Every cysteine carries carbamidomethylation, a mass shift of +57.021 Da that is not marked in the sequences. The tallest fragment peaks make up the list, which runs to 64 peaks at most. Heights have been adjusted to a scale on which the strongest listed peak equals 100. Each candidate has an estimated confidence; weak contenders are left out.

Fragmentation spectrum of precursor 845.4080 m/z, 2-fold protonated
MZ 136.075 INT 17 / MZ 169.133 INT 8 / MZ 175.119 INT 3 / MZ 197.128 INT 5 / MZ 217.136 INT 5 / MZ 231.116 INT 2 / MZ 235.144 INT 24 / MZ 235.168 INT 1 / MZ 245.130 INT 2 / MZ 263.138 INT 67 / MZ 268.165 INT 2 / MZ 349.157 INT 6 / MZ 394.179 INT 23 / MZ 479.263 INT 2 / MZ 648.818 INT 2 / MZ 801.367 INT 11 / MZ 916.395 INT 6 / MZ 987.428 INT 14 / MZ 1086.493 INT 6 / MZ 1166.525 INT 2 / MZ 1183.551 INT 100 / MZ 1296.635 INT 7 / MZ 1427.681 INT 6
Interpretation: YVMLPVADQD[Dehydrated]QCIR (confidence 75%) or YVMLPVAD[Dehydrated]QDQCIR (confidence 10%)
The fragments leave the site open.
Source protein: Haptoglobin (HP, P00738)
Fragment assignments under the best match: 136.075 [immonium Y], 169.133 [int. PV-CO], 175.119 [y1], 197.128 [int. PV], 231.116 [int. VM], 235.144 [a2], 245.130 [b2-H2O], 263.138 [b2], 268.165 [int. PVA], 394.179 [b3], 648.818 [y11++], 801.367 [y6], 916.395 [y7], 987.428 [y8], 1086.493 [y9], 1166.525 [y10-NH3], 1183.551 [y10], 1296.635 [y11], 1427.681 [y12]

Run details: The biological source of the sample is Homo sapiens. Conditions of this sample: material: cerebrospinal fluid. Proteins were subjected to digestion with trypsin. The measurements were made on Q Exactive. Multiply charged fragments may be listed at their singly charged m/z, since the data were charge-deconvoluted.